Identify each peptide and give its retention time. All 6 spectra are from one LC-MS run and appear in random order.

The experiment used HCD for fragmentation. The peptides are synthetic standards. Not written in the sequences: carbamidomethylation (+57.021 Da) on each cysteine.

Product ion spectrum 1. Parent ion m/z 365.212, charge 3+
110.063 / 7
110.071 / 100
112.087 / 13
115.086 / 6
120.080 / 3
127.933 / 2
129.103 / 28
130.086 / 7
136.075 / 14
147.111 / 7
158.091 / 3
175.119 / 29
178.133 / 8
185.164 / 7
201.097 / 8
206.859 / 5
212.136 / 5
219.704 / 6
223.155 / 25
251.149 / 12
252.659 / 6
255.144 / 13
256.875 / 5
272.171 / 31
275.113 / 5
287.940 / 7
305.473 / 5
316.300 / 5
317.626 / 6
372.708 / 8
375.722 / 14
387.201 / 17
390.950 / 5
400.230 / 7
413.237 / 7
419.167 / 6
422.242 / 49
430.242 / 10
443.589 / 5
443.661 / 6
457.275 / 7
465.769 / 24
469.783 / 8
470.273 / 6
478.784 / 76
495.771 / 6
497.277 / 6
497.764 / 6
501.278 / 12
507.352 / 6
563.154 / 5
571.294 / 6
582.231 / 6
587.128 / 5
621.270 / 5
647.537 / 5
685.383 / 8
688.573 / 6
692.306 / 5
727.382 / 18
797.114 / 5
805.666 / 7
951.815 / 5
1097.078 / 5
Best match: HLVSRAGTPR
Match confidence: confident, 99%
Fragment assignments: y1 at 175.119, y2 at 272.171, y4 at 430.242, y5 at 501.278, y7²⁺ at 372.708, y8²⁺ at 422.242, y9²⁺ at 478.784, b2 at 251.149, y1-NH3 at 158.091, y2-NH3 at 255.144, y7-NH3 at 727.382, y8-H2O²⁺ at 413.237, y9-H2O²⁺ at 469.783, y9-NH3²⁺ at 470.273, a2 at 223.155, H immonium at 110.071, R-NH3 immonium at 112.087
tR = 11.5 min

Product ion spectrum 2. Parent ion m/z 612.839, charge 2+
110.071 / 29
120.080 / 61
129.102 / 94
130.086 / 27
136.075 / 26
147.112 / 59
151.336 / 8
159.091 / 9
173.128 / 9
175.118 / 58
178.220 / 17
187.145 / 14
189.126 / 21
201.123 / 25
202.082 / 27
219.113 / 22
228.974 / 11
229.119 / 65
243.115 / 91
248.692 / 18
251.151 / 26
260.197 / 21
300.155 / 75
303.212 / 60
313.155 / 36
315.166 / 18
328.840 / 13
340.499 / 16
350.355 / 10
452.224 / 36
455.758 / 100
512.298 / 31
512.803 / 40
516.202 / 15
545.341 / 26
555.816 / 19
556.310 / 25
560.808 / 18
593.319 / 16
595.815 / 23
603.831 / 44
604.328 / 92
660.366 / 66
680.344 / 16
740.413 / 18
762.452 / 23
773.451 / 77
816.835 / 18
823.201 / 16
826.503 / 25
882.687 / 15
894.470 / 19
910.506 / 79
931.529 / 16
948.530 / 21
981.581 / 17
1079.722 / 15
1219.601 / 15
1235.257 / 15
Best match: NSLHLDLEKR
Match confidence: confident, 99%
Fragment assignments: y1 at 175.118, y2 at 303.212, y4 at 545.341, y5 at 660.366, y6 at 773.451, y7 at 910.506, y7²⁺ at 455.758, y8²⁺ at 512.298, y9²⁺ at 555.816, b2 at 202.082, b3 at 315.166, b4 at 452.224, precursor-H2O²⁺ at 603.831, precursor-NH3²⁺ at 604.328, int(SL-CO) at 173.128, int(SL) at 201.123, int(LD) at 229.119, int(LH) at 251.151, H immonium at 110.071, y8²⁺ 13C at 512.803
tR = 54.7 min

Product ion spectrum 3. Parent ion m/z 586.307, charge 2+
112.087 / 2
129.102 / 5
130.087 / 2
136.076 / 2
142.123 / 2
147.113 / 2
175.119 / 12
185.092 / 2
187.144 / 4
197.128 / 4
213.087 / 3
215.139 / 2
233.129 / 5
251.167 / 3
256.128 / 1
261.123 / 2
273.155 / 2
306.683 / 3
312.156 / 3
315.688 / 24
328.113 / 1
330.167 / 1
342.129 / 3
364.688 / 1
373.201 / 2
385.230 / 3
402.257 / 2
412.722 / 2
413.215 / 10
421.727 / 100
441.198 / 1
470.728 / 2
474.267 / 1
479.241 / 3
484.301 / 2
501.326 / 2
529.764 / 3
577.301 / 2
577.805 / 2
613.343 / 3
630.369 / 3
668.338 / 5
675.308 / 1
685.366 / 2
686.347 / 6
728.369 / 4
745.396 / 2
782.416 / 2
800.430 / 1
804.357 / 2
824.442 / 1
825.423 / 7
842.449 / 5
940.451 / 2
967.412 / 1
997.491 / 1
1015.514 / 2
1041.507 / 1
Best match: LTDPDEVARR
Match confidence: confident, 99%
Fragment assignments: y1 at 175.119, y3 at 402.257, y4 at 501.326, y5 at 630.369, y5²⁺ at 315.688, y6 at 745.396, y6²⁺ at 373.201, y7 at 842.449, y7²⁺ at 421.727, y8²⁺ at 479.241, y9²⁺ at 529.764, b2 at 215.139, b3 at 330.167, b9 at 997.491, y3-NH3 at 385.230, y4-NH3 at 484.301, y5-NH3 at 613.343, y5-H2O²⁺ at 306.683, y6-NH3 at 728.369, y6-NH3²⁺ at 364.688, y7-H2O at 824.442, y7-NH3 at 825.423, y7-H2O²⁺ at 412.722, y7-NH3²⁺ at 413.215, y8-NH3 at 940.451, y8-NH3²⁺ at 470.728, b2-H2O at 197.128, b3-H2O at 312.156, a2 at 187.144, precursor-H2O²⁺ at 577.301, int(DP-CO) at 185.092, int(DP) at 213.087, int(DPD) at 328.113, int(PDE) at 342.129, int(PDEV) at 441.198, int(PDEVAR) at 668.338, R-NH3 immonium at 112.087, precursor-H2O²⁺ 13C at 577.805
tR = 18.6 min

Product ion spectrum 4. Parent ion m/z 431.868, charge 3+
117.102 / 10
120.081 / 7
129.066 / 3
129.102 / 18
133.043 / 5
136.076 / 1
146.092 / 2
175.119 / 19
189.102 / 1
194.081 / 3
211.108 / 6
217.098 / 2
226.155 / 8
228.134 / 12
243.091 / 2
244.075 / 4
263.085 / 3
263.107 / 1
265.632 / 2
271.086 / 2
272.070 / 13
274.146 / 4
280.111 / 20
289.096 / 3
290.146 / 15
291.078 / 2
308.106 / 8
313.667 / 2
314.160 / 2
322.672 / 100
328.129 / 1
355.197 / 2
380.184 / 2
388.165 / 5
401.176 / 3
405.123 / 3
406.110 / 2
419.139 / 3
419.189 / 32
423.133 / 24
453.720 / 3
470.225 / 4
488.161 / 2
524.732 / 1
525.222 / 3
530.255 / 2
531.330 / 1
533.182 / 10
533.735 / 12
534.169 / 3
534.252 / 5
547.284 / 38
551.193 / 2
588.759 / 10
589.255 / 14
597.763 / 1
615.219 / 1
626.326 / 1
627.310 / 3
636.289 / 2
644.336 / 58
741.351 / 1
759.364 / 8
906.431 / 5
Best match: VQCFDPKEDR
Match confidence: confident, 99%
Fragment assignments: y1 at 175.119, y2 at 290.146, y3 at 419.189, y4 at 547.284, y4²⁺ at 274.146, y5 at 644.336, y5²⁺ at 322.672, y6 at 759.364, y6²⁺ at 380.184, y7 at 906.431, y7²⁺ at 453.720, y8²⁺ at 533.735, y9²⁺ at 597.763, b2 at 228.134, b3 at 388.165, y3-H2O at 401.176, y4-NH3 at 530.255, y4-NH3²⁺ at 265.632, y5-H2O at 626.326, y5-NH3 at 627.310, y5-H2O²⁺ at 313.667, y5-NH3²⁺ at 314.160, y6-H2O at 741.351, y8-H2O²⁺ at 524.732, y8-NH3²⁺ at 525.222, y9-H2O²⁺ at 588.759, y9-NH3²⁺ at 589.255, b2-NH3 at 211.108, int(PK) at 226.155, int(CF-CO) at 280.111, int(QC) at 289.096, int(CF) at 308.106, int(PKE) at 355.197, int(CFD) at 423.133, int(DPKE) at 470.225, int(QCFD) at 551.193, F immonium at 120.081, C(cam) immonium at 133.043
tR = 18.3 min

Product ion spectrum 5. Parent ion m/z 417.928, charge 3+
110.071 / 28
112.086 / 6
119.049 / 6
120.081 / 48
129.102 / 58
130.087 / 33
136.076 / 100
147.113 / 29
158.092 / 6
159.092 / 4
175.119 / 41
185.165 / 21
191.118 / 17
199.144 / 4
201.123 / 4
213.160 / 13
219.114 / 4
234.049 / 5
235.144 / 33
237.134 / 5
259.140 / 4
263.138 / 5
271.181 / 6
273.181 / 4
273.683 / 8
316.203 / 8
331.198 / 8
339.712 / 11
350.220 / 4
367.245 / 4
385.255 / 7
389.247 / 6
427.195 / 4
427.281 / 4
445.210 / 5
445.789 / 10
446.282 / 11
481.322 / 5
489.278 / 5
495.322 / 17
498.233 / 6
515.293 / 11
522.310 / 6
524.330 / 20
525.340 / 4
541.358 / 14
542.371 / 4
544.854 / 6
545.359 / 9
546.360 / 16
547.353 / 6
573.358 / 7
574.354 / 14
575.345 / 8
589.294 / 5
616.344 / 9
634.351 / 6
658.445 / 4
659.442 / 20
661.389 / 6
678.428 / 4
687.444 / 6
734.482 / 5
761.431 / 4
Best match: YVVLVHPLRR
Match confidence: confident, 99%
Fragment assignments: y1 at 175.119, y4 at 541.358, y4²⁺ at 271.181, y5 at 678.428, y5²⁺ at 339.712, y6²⁺ at 389.247, y7²⁺ at 445.789, y8²⁺ at 495.322, y9²⁺ at 544.854, b2 at 263.138, b5 at 574.354, y1-NH3 at 158.092, y3-NH3 at 427.281, y4-NH3 at 524.330, y5-NH3 at 661.389, y5-NH3²⁺ at 331.198, a2 at 235.144, int(VL-CO) at 185.165, int(VV) at 199.144, int(VL) at 213.160, int(VH) at 237.134, int(LVH) at 350.220, int(PLR) at 367.245, H immonium at 110.071, R-NH3 immonium at 112.086, Y immonium at 136.076
tR = 28.2 min

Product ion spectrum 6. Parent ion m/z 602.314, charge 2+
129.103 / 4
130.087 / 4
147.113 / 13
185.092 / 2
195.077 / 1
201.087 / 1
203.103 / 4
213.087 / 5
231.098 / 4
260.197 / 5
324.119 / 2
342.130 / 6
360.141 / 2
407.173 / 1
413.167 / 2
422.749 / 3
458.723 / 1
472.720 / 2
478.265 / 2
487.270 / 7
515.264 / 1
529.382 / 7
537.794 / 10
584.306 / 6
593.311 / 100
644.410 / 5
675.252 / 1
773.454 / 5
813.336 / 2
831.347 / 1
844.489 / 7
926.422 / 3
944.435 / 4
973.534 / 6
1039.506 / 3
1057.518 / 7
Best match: ETEAEDRIIK
Match confidence: confident, 99%
Fragment assignments: y1 at 147.113, y2 at 260.197, y4 at 529.382, y5 at 644.410, y6 at 773.454, y7 at 844.489, y7²⁺ at 422.749, y8 at 973.534, y8²⁺ at 487.270, y9²⁺ at 537.794, b2 at 231.098, b3 at 360.141, b6 at 675.252, b7 at 831.347, b8 at 944.435, b8²⁺ at 472.720, b9 at 1057.518, y1-H2O at 129.103, y1-NH3 at 130.087, y8-H2O²⁺ at 478.265, b2-H2O at 213.087, b3-H2O at 342.130, b4-H2O at 413.167, b7-H2O at 813.336, b7-H2O²⁺ at 407.173, b8-H2O at 926.422, b9-H2O at 1039.506, a2 at 203.103, precursor-H2O²⁺ at 593.311, int(EA) at 201.087
tR = 20.0 min